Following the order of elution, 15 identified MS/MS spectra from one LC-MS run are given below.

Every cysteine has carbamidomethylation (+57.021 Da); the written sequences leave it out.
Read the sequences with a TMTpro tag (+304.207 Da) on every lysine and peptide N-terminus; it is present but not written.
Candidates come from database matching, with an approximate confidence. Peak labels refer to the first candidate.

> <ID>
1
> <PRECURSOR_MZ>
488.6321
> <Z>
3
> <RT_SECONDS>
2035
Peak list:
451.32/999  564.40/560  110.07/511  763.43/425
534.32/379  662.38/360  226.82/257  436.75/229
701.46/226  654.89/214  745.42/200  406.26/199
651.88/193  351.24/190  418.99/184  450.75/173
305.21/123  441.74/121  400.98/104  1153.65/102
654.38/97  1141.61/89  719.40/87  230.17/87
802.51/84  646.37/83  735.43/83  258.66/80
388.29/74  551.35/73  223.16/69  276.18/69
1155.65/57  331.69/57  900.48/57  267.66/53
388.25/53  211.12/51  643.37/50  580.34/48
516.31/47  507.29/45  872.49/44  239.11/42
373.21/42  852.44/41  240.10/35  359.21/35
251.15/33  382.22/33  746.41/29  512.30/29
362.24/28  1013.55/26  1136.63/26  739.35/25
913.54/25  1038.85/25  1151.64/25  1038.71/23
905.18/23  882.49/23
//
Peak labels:
110.07  immonium H
211.12  int TH-CO
223.16  int HI-CO
239.11  int TH
251.15  int HI
305.21  tag ion
351.24  y3^2
406.26  b1
441.74  b5-H2O^2
450.75  b5^2
451.32  y1
507.29  b6^2
516.31  b2-H2O
534.32  b2
564.40  y2
662.38  b3
701.46  y3
735.43  a4
745.42  b4-H2O
763.43  b4
802.51  y4
872.49  a5
900.48  b5
913.54  y5-NH3
Call: TQQTHIK (confidence 0.99)
Elemental formula: C52[13C]14H112N14[15N]4O18
Backbone bonds with an ion: 6 of 6
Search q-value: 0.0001
Precursor neutral mass: 1462.874 Da

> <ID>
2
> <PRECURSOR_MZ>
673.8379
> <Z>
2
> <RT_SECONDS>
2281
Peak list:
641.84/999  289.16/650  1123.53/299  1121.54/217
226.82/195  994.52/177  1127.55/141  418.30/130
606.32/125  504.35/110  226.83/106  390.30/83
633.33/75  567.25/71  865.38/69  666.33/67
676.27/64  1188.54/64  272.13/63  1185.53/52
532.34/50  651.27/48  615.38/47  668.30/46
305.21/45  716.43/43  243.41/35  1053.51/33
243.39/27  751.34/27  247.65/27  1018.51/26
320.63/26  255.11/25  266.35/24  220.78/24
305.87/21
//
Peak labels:
272.13  y2-NH3
289.16  y2
305.21  tag ion
390.30  a1
418.30  b1
504.35  a2
532.34  b2
567.25  y4
615.38  b3-CH4SO
641.84  precursor-CH4SO^2
651.27  y5-NH3
668.30  y5
751.34  y6-CH4SO
865.38  y7-CH4SO
994.52  b6-CH4SO
Call: INM[+15.9949]TYDNR (confidence 0.99)
Elemental formula: C50[13C]7H92N14[15N]2O19S
Backbone bonds with an ion: 5 of 7
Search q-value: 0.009
Precursor neutral mass: 1345.661 Da

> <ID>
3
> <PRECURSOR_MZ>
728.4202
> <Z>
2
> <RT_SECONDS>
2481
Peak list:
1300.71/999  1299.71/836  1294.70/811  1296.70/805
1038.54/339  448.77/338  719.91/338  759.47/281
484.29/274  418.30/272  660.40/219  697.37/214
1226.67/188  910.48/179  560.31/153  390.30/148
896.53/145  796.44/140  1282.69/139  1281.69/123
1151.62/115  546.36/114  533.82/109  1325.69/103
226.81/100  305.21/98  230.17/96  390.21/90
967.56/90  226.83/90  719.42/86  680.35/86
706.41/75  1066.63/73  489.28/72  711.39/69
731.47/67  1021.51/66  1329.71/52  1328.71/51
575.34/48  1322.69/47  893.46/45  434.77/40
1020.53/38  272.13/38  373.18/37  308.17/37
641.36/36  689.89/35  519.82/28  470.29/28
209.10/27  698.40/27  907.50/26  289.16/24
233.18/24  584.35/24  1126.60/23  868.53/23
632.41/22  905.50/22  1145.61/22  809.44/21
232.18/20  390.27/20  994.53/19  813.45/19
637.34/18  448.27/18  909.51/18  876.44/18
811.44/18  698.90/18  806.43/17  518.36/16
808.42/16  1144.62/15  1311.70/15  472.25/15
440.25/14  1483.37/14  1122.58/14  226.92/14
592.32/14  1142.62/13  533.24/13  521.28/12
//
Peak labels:
209.10  int HA
272.13  y2-NH3
289.16  y2
305.21  tag ion
308.17  int VHA
373.18  y3-NH3
390.21  y3
390.30  a1
418.30  b1
440.25  b5-NH3^2
448.77  b5^2
472.25  y4-NH3
484.29  b6^2
489.28  y4
518.36  a2
533.82  b7^2
546.36  b2
560.31  y5
575.34  b8-H2O^2
584.35  b8^2
632.41  a3
641.36  b9^2
660.40  b3
680.35  y6-NH3
697.37  y6
719.42  precursor-H2O^2
719.91  precursor-NH3^2
731.47  a4
759.47  b4
796.44  y7
868.53  a5
893.46  y8-NH3
896.53  b5
910.48  y8
967.56  b6
1020.53  y9-H2O
1021.51  y9-NH3
1038.54  y9
1066.63  b7
Call: LQNVHAVTNR (confidence 0.99)
Elemental formula: C56[13C]7H107N19[15N]2O18
Backbone bonds with an ion: 9 of 9
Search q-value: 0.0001
Precursor neutral mass: 1454.826 Da

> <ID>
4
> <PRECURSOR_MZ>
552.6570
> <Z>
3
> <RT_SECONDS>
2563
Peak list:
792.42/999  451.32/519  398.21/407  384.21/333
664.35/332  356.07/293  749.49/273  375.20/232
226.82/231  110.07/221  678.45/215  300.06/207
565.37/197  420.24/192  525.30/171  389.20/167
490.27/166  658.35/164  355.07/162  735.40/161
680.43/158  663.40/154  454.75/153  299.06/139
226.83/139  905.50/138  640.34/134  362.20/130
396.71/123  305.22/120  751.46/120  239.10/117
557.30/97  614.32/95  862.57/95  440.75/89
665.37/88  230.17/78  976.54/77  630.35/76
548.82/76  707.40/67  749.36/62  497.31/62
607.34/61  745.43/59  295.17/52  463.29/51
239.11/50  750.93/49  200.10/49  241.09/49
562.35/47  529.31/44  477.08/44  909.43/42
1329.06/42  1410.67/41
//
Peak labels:
305.22  tag ion
451.32  y1
463.29  b2
607.34  b4
663.40  y3-NH3
664.35  b5
680.43  y3
707.40  a6
735.40  b6
751.46  y4
792.42  b7
905.50  b8
976.54  b9
Call: ASSGGAGLAQTK (confidence 0.99)
Elemental formula: C58[13C]14H124N16[15N]4O23
Backbone bonds with an ion: 8 of 11
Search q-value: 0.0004
Precursor neutral mass: 1654.949 Da

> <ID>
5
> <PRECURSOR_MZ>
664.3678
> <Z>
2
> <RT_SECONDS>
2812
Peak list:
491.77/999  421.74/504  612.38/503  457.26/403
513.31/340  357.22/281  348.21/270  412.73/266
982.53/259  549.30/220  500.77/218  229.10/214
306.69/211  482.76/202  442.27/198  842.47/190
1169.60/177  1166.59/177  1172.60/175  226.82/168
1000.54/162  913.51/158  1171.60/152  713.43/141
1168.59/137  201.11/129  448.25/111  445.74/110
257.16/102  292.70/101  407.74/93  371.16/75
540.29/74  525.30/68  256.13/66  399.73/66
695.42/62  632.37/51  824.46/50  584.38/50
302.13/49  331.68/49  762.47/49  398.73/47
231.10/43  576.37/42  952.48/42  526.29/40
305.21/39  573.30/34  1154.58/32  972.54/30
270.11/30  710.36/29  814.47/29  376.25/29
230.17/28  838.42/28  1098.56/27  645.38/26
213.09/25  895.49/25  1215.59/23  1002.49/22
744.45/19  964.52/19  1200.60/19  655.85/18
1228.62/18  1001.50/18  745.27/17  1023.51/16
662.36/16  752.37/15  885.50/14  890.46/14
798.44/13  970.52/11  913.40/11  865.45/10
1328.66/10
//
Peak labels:
305.21  tag ion
376.25  b1
576.37  b3
645.38  b4-H2O
655.85  precursor-NH3^2
744.45  b5-H2O
752.37  y6
762.47  b5
865.45  y7
952.48  y8
Call: ASLSVYNNR (confidence 0.90)
Elemental formula: C51[13C]7H95N15[15N]2O18
Backbone bonds with an ion: 4 of 8
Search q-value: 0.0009
Precursor neutral mass: 1326.721 Da
Another precursor seems to contribute: GYHLDVYQHVNNAR, 3+, precursor 664.01. Ions: b2 525.30, b3 662.36, y6 710.36, y7 838.42, b5 890.46, y10 1215.59, y11 1328.66

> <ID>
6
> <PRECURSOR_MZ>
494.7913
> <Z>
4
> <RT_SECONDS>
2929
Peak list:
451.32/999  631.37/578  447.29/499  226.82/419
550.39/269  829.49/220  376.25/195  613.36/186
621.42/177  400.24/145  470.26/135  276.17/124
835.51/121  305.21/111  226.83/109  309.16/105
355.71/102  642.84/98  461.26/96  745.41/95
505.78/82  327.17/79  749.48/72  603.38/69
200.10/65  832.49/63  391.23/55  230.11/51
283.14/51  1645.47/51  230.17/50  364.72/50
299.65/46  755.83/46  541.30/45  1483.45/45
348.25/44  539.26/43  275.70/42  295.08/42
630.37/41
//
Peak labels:
200.10  int AQ
230.11  int AAS
275.70  y2^2
305.21  tag ion
327.17  int SPAA
348.25  a1
376.25  b1
447.29  b2
451.32  y1
550.39  y2
603.38  a4
613.36  b4-H2O
621.42  y3
631.37  b4
749.48  y5
Call: AAPSPAASAAQGAAVK (confidence 0.90)
Elemental formula: C74[13C]14H148N20[15N]4O26
Backbone bonds with an ion: 7 of 15
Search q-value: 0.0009
Precursor neutral mass: 1975.136 Da

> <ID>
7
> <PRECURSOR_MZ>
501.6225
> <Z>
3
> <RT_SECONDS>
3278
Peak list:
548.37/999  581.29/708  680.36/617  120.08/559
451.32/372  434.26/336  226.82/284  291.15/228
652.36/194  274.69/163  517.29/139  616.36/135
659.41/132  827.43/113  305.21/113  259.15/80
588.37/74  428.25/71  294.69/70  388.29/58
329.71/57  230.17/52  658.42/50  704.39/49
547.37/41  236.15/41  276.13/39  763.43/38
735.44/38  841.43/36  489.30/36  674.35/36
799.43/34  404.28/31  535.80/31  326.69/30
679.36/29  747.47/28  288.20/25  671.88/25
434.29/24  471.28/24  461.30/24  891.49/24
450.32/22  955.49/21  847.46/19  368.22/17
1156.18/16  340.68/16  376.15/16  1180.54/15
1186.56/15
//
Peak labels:
120.08  immonium F
274.69  y2^2
276.13  int FQ
305.21  tag ion
434.26  b1
434.29  y1-NH3
451.32  y1
517.29  b2-CH4SO
548.37  y2
581.29  b2
616.36  b3-CH4SO
652.36  a3
658.42  y3-H2O
659.41  y3-NH3
680.36  b3
763.43  b4-CH4SO
799.43  a4
827.43  b4
891.49  b5-CH4SO
955.49  b5
Call: EM[+15.9949]VFQPK (confidence 0.99)
Elemental formula: C56[13C]14H113N11[15N]4O18S
Backbone bonds with an ion: 6 of 6
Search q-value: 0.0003
Precursor neutral mass: 1501.846 Da

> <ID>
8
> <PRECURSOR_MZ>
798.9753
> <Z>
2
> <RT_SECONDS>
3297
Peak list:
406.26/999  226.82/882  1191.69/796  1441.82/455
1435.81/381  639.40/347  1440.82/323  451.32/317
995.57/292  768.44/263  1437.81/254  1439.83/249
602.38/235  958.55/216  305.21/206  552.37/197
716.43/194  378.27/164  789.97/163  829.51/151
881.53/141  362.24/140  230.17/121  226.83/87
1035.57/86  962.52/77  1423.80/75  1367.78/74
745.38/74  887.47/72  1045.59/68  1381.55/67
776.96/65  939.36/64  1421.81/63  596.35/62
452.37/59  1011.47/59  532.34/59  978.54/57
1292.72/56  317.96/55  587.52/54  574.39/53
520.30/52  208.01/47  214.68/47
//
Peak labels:
305.21  tag ion
378.27  a1
406.26  b1
451.32  y1
552.37  y2
574.39  a3
596.35  y8^2
602.38  b3
639.40  y3
716.43  b4
768.44  y4
789.97  precursor-H2O^2
829.51  b5
881.53  y5
958.55  b6
978.54  y6-NH3
995.57  y6
1045.59  b7
1191.69  y8
Call: TPVNLESTK (confidence 0.99)
Elemental formula: C58[13C]14H123N13[15N]4O22
Backbone bonds with an ion: 7 of 8
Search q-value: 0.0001
Precursor neutral mass: 1595.936 Da

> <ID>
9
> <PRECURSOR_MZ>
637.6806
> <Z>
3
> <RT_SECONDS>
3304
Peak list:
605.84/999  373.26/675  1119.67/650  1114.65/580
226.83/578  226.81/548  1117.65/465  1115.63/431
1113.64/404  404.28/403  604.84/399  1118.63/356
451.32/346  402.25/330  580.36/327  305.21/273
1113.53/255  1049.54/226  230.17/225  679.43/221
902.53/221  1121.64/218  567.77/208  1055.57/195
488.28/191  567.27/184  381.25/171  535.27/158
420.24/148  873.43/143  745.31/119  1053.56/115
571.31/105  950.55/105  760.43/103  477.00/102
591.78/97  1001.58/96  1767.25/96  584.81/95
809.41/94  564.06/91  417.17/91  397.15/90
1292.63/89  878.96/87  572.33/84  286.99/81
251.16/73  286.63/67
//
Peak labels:
305.21  tag ion
404.28  b1
451.32  y1
567.27  b7^2
567.77  b7^2 isotope
580.36  y2
679.43  y3
950.55  y6
Call: VWM[+15.9949]SHGDVVEK (confidence 0.90)
Elemental formula: C73[13C]14H137N17[15N]4O24S
Backbone bonds with an ion: 6 of 10
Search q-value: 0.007
Precursor neutral mass: 1910.020 Da

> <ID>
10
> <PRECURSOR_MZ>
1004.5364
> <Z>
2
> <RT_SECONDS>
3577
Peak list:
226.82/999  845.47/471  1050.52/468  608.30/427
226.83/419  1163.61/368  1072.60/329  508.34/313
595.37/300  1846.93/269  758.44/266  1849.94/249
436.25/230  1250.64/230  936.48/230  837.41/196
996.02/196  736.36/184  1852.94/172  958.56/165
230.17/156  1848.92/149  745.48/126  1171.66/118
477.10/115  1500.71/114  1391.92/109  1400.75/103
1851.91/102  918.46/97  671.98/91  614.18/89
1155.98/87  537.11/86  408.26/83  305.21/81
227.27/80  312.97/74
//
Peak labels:
305.21  tag ion
408.26  a1
436.25  b1
508.34  y2
595.37  y3
608.30  b3
736.36  b4
758.44  y4
837.41  b5
845.47  y5
918.46  b6-H2O
936.48  b6
958.56  y6
996.02  precursor-NH3^2
1050.52  b7
1072.60  y7
1163.61  b8
1171.66  y8
1250.64  b9
Call: MGDQTVNISYSGK (confidence 0.99)
Elemental formula: C74[13C]14H144N18[15N]4O28S
Backbone bonds with an ion: 10 of 12
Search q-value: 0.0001
Precursor neutral mass: 2007.058 Da

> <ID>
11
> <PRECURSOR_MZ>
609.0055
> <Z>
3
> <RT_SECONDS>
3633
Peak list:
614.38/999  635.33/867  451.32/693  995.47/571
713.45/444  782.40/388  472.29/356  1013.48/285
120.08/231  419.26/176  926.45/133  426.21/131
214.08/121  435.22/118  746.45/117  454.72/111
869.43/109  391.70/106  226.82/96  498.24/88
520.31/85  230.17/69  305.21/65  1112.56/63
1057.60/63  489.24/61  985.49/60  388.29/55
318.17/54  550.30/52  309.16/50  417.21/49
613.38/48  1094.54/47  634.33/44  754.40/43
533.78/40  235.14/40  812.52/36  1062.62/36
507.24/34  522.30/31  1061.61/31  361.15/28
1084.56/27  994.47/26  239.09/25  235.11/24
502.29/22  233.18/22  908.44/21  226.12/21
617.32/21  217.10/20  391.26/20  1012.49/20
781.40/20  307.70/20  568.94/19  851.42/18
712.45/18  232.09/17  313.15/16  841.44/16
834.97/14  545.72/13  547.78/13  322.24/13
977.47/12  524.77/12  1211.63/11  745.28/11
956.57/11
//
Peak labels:
120.08  immonium F
214.08  int SGS-H2O
217.10  int FS-H2O
232.09  int SGS
235.11  int FS
305.21  tag ion
307.70  y2^2
391.26  a1
419.26  b1
451.32  y1
502.29  b2-H2O
520.31  b2
522.30  y7^2
614.38  y2
617.32  b3-H2O
635.33  b3
713.45  y3
754.40  a4
782.40  b4
812.52  y4
841.44  a5
851.42  b5-H2O
869.43  b5
908.44  b6-H2O
926.45  b6
956.57  y6
985.49  a7
995.47  b7-H2O
1013.48  b7
1084.56  a8
1094.54  b8-H2O
1112.56  b8
1211.63  b9
Call: NTDFSGSVVYK (confidence 0.99)
Elemental formula: C70[13C]14H131N15[15N]4O25
Backbone bonds with an ion: 10 of 10
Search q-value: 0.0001
Precursor neutral mass: 1823.995 Da

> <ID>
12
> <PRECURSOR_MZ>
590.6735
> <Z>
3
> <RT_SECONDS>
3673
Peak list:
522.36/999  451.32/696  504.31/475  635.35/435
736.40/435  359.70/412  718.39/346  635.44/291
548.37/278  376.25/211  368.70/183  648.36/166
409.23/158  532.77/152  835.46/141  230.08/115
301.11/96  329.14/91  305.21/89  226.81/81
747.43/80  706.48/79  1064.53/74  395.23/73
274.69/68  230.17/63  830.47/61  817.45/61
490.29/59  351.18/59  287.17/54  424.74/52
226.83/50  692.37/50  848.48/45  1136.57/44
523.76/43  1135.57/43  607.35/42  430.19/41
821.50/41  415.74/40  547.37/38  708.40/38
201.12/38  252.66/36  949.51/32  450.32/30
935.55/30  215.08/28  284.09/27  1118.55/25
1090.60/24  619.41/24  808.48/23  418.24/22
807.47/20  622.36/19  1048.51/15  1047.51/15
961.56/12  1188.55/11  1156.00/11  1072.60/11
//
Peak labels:
201.12  int TV
230.08  int ND
301.11  int NDA
305.21  tag ion
329.14  int VND
376.25  b1
430.19  int TVND
451.32  y1
504.31  b2
522.36  y2
607.35  a3
635.35  b3
635.44  y3
706.48  y4
708.40  a4
718.39  b4-H2O
736.40  b4
807.47  a5
817.45  b5-H2O
821.50  y5
835.46  b5
935.55  y6
949.51  b6
1047.51  b7-NH3
1064.53  b7
1118.55  b8-NH3
1135.57  b8
1136.57  b8 isotope
Call: AQMTVNDALAK (confidence 0.99)
Elemental formula: C64[13C]14H134N16[15N]4O23S
Backbone bonds with an ion: 10 of 10
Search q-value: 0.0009
Precursor neutral mass: 1768.999 Da
Another precursor seems to contribute: ANTGVTLEPINSQNAPK, 4+, precursor 591.34. Ions: b2 490.29, y2 548.37, y3 619.41, b4 648.36, b5 747.43, b6 848.48, b7 961.56, b8 1090.60

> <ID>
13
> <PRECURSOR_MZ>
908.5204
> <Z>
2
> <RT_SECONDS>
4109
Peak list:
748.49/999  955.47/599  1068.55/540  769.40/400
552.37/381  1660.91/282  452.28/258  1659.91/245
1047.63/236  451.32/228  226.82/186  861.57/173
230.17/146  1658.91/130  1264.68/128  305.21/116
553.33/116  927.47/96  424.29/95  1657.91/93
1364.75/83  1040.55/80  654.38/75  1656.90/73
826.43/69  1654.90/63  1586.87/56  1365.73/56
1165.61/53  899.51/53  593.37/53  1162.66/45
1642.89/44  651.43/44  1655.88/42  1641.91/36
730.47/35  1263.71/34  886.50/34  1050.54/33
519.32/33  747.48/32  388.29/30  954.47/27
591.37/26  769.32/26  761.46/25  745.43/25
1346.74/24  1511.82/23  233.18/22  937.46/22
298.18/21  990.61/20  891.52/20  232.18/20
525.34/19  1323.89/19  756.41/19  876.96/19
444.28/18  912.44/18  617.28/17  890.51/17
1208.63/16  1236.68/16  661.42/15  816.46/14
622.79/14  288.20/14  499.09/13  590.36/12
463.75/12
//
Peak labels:
298.18  int PVT
305.21  tag ion
424.29  a1
451.32  y1
452.28  b1
525.34  a2
552.37  y2
553.33  b2
651.43  y3
654.38  b3
730.47  y4-H2O
748.49  y4
769.40  b4
826.43  b5
861.57  y5
899.51  precursor-H2O^2
927.47  a6
937.46  b6-H2O
955.47  b6
990.61  y6
1040.55  a7
1047.63  y7
1050.54  b7-H2O
1068.55  b7
1162.66  y8
1165.61  b8
1236.68  a9
1263.71  y9
1264.68  b9
1346.74  y10-H2O
1364.75  y10
1365.73  b10
Call: FTTDGELPVTK (confidence 0.99)
Elemental formula: C70[13C]14H136N14[15N]4O25
Backbone bonds with an ion: 10 of 10
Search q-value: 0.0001
Precursor neutral mass: 1815.026 Da

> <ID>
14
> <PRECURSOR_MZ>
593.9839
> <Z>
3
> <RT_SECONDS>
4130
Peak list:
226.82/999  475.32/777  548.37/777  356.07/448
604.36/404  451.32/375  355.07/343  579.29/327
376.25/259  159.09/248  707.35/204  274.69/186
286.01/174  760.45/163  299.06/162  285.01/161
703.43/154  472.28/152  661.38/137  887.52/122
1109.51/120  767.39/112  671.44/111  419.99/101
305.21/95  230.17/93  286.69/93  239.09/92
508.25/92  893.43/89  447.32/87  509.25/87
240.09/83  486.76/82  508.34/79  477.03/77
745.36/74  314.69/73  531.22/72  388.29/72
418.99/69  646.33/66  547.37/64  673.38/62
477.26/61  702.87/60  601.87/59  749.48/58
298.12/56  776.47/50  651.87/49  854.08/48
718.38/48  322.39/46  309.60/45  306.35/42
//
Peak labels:
159.09  immonium W
305.21  tag ion
376.25  b1
447.32  a2
475.32  b2
508.25  y4
531.22  int SEWQ
579.29  y5
671.44  b4
707.35  y6
887.52  b6
893.43  y7
1109.51  y9
Call: AVPVSEWQATMTR (confidence 0.99)
Elemental formula: C72[13C]7H127N19[15N]2O23S
Backbone bonds with an ion: 7 of 12
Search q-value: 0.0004
Precursor neutral mass: 1778.930 Da

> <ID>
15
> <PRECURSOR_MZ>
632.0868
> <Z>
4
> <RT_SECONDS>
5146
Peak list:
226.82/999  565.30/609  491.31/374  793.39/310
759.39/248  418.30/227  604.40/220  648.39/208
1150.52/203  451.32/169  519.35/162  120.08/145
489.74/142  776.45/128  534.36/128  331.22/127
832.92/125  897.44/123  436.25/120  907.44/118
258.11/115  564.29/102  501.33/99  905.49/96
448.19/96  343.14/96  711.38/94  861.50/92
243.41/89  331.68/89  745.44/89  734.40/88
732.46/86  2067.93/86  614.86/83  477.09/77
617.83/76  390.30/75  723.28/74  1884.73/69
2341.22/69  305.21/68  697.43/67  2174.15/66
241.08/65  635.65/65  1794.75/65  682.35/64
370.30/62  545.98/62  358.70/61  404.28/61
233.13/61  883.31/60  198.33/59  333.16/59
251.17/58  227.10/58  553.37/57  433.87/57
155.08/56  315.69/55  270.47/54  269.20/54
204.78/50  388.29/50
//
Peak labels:
120.08  immonium F
305.21  tag ion
315.69  y5^2
331.22  y2
491.31  b2
604.40  b3
617.83  y11^2
682.35  y12^2
732.46  b4
759.39  y14^2
832.92  y15^2
861.50  b5
897.44  y16^2
Call: SVIQEFGPEFLTADGALDRR (confidence 0.90)
Elemental formula: C106[13C]7H178N28[15N]2O35
Backbone bonds with an ion: 9 of 19
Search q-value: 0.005
Precursor neutral mass: 2524.318 Da
Another precursor seems to contribute: ITEQEAQEMVDHLVM[+15.9949]K, 4+, precursor 632.09. Ions: y1 451.32, b2 519.35, b3 648.39, y3 697.43, b4 776.45, b5 905.49

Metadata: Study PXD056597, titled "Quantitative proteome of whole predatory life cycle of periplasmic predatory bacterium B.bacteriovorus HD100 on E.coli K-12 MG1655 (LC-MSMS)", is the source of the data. Material from Bdellovibrio bacteriovorus HD100 was analysed. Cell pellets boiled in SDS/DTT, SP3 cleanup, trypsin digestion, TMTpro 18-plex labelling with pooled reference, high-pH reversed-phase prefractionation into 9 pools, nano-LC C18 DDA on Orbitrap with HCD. Sample details: strain: HD100 and K-12 MG1655; material: cell pellet; genotype: wild type; medium: Ca/HEPES buffer. Protease for the digest: trypsin. Acquisition instrument: Orbitrap Fusion Lumos.